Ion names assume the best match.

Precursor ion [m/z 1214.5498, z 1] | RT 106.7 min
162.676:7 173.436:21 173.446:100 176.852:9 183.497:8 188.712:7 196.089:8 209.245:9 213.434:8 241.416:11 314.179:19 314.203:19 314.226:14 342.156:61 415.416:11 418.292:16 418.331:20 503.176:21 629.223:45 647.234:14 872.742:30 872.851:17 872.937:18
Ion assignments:
342.156	y2
629.223	b6-H2O
503.176	b4
647.234	b6
Best match: (-17.03)-QEFDSGLLHW (confidence 0.90)
Elemental formula: C57H75N13O17; Calculated monoisotopic mass: 1213.5404 Da; Error: +1.8 ppm; Species: Homo sapiens; Measured neutral mass: 1213.543 Da; Residues the ladder does not order: Q1-D4, S5-G6, H9-W10

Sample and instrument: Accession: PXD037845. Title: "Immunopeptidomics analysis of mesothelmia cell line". The specimen is from Homo sapiens. Take into account that no protease digestion was applied to these peptides. MS instrument: Orbitrap Fusion.